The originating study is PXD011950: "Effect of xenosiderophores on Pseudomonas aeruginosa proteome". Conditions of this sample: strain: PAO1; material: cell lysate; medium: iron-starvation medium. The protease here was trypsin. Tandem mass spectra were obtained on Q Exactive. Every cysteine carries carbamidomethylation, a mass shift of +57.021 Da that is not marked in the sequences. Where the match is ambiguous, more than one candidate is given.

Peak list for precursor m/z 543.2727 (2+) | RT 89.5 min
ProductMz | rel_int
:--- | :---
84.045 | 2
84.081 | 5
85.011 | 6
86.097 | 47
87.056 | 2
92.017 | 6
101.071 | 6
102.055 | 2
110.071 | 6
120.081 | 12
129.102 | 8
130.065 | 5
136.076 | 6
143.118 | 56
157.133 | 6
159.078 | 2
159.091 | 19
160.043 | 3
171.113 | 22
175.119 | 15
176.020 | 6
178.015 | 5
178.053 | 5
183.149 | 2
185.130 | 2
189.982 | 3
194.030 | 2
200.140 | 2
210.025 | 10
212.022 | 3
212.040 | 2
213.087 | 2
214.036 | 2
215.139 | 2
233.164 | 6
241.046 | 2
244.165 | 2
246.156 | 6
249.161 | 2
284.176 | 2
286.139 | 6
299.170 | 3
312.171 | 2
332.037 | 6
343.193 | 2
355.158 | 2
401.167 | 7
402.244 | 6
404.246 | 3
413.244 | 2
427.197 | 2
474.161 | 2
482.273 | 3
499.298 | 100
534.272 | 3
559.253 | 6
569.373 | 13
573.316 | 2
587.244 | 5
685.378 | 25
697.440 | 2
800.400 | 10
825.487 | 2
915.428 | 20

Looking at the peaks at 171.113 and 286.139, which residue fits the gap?
The match is aspartate (D): gap 115.026, residue mass 115.027.

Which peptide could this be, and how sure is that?
#1 GLDDWPGVAR (prob. 0.99)

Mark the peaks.
499.30: y5, 143.12: a2, 86.10: imm. L/I, 685.38: y6, 171.11: b2, 915.43: y8, 159.09: imm. W, 175.12: y1, 800.40: y7, 401.17: b4, 286.14: b3, 402.24: y4, 246.16: y2, 559.25: a5, 587.24: b5, 482.27: y5-NH3, 534.27: precursor-H2O++, 343.19: y6++

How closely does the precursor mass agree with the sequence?
By calculation the m/z is 543.2724, which means an error of +0.6 ppm.